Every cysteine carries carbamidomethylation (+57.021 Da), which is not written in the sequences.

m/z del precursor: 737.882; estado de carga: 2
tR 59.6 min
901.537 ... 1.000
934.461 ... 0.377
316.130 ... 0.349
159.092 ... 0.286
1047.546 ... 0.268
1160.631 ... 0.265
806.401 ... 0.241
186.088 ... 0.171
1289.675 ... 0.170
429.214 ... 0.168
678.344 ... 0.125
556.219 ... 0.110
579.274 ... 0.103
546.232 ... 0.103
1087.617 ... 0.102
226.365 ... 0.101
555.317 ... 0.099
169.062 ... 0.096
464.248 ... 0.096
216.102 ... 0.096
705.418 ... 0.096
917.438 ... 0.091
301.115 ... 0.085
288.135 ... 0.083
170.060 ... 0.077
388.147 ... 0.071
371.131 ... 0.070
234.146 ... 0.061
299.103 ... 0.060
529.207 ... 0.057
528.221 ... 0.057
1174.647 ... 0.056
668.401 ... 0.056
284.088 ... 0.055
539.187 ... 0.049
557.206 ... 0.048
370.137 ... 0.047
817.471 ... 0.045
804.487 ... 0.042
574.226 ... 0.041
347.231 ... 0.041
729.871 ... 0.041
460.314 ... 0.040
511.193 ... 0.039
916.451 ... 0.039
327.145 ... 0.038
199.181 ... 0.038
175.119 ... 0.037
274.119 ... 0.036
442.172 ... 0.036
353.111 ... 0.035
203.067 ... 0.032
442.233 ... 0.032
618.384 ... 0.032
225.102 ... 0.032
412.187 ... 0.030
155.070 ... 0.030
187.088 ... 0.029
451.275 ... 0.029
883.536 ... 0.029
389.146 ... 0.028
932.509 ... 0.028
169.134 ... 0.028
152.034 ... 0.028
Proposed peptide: GQDSWPVSSALLSK - confident
Calculated mass: 1473.7464 Da; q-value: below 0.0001; Source protein: Protein Shroom2 (SHROOM2, Q13796); Location: 1045-1058; Observed mass: 1473.749 Da
Identified fragments:
901.537 ... 1.000 y9
934.461 ... 0.377 ?
316.130 ... 0.349 ?
159.092 ... 0.286 Imm-W
1047.546 ... 0.268 ?
1160.631 ... 0.265 ?
806.401 ... 0.241 ?
186.088 ... 0.171 b2
1289.675 ... 0.170 y12
429.214 ... 0.168 ?
678.344 ... 0.125 ?
556.219 ... 0.110 b5-H2O
579.274 ... 0.103 ?
546.232 ... 0.103 a5
1087.617 ... 0.102 y10
226.365 ... 0.101 ?
555.317 ... 0.099 internal-PVSSAL
169.062 ... 0.096 b2-NH3
464.248 ... 0.096 ?
216.102 ... 0.096 ?
705.418 ... 0.096 y7
917.438 ... 0.091 ?
301.115 ... 0.085 b3
288.135 ... 0.083 ?
170.060 ... 0.077 ?
388.147 ... 0.071 b4
371.131 ... 0.070 ?
234.146 ... 0.061 y2
299.103 ... 0.060 ?
529.207 ... 0.057 ?
528.221 ... 0.057 ?
1174.647 ... 0.056 y11
668.401 ... 0.056 ?
284.088 ... 0.055 b3-NH3
539.187 ... 0.049 ?
557.206 ... 0.048 b5-NH3
370.137 ... 0.047 b4-H2O
817.471 ... 0.045 ?
804.487 ... 0.042 y8
574.226 ... 0.041 b5
347.231 ... 0.041 y3
729.871 ... 0.041 ?
460.314 ... 0.040 y4
511.193 ... 0.039 ?
916.451 ... 0.039 ?
327.145 ... 0.038 ?
199.181 ... 0.038 ?
175.119 ... 0.037 ?
274.119 ... 0.036 internal-SW
442.172 ... 0.036 ?
353.111 ... 0.035 ?
203.067 ... 0.032 internal-DS
442.233 ... 0.032 internal-PVSSA
618.384 ... 0.032 y6
225.102 ... 0.032 ?
412.187 ... 0.030 ?
155.070 ... 0.030 ?
187.088 ... 0.029 ?
451.275 ... 0.029 y9²⁺
883.536 ... 0.029 y9-H2O
389.146 ... 0.028 internal-DSW
932.509 ... 0.028 ?
169.134 ... 0.028 ?
152.034 ... 0.028 ?
Further peaks fit a co-eluting peptide: WELLQQVDTSTR, charge 2, m/z 738.38; its peaks: y1 175.119, b2 316.130, b3 429.214, y4 464.248, y5 579.274, y6 678.344, y7 806.401, y8 934.461, y9 1047.546, y10 1160.631

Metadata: The sample derives from Homo sapiens. The sample: strain: MCF7; material: cells; extract: pan-14-3-3 immunoprecipitation. Cleavage enzyme: trypsin. The peptide ions were fragmented by HCD; the mass spectrometer was Orbitrap Exploris 480.